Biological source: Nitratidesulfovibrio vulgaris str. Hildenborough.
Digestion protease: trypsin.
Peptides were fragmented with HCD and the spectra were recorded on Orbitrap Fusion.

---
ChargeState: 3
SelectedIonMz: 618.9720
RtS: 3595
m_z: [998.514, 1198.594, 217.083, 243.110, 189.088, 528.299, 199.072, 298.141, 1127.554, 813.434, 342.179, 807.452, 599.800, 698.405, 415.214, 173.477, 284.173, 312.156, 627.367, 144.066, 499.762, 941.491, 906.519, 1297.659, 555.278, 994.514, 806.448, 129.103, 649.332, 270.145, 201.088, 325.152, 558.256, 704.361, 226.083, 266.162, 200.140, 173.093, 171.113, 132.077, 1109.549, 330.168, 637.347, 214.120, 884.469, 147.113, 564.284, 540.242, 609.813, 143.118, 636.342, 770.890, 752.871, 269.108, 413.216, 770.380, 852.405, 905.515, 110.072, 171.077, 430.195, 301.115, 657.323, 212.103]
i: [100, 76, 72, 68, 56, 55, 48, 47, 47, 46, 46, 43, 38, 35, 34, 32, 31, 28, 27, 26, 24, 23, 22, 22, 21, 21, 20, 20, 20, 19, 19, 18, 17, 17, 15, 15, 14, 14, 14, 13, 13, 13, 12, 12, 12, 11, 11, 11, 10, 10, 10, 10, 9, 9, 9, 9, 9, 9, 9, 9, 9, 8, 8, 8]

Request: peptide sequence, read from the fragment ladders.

The neutral mass calculated from the precursor m/z 618.9720 and charge 3+ is 1853.894 Da.

y-ion series, C-terminus onward, starting at 19.018 (water plus a proton):
y1 147.113: +128.095 = K
y2 284.173: +137.060 = H
y3 415.214: +131.041 = M
y4 528.299: +113.085 = L/I
y5 627.367: +99.068 = V
y6 698.405: +71.038 = A
y7 813.434: +115.029 = D
y8 884.469: +71.035 = A
y9 941.491: +57.022 = G
y10 998.514: +57.023 = G
y11 1127.554: +129.040 = E
y12 1198.594: +71.040 = A
y13 1297.659: +99.065 = V
What is left from the last y ion to MH+: 557.24 = an open gap

b series, N-terminal residue first, counted from a proton (1.007):
b2 217.083: +216.076 = a gap that may be D + T, or E + S (this step gives no order)
b4 430.195: +213.112 = a gap that may be G + R, or N + V (this step gives no order)
b5 558.256: +128.061 = Q
b6 657.323: +99.067 = V

What the steps support is <gap 216.076><gap 213.112>QVAEGGADAVLMHK; they leave the rest open. Mass does not tell L from I, so L stands for either.

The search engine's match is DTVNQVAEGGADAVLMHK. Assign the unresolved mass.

216.076 Da is DT, whose residues add up to 216.075.
213.112 Da is VN, whose residues add up to 213.111.
Its calculated mass is 1853.894 Da, and the precursor gives 1853.894.

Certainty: 99%
Peak assignments: 110.072 = immonium H, 129.103 = y(1)-H2O, 143.118 = int VA-CO, 147.113 = y(1), 171.113 = int VA, 173.093 = int AE-CO, 189.088 = a(2), 199.072 = b(2)-H2O, 201.088 = int AE, 214.120 = int VN, 217.083 = b(2), 243.110 = int NQ, 266.162 = y(2)-H2O, 269.108 = int MH, 284.173 = y(2), 298.141 = b(3)-H2O, 301.115 = int GGAD, 342.179 = int VNQ, 413.216 = int NQVA, 415.214 = y(3), 430.195 = b(4), 499.762 = y(10)(2+), 528.299 = y(4), 540.242 = b(5)-H2O, 555.278 = y(11)-H2O(2+), 558.256 = b(5), 564.284 = y(11)(2+), 599.800 = y(12)(2+), 627.367 = y(5), 649.332 = y(13)(2+), 657.323 = b(6), 698.405 = y(6), 704.361 = y(14)-H2O(2+), 770.380 = y(15)(2+), 813.434 = y(7), 884.469 = y(8), 941.491 = y(9), 998.514 = y(10), 1109.549 = y(11)-H2O, 1127.554 = y(11), 1198.594 = y(12), 1297.659 = y(13)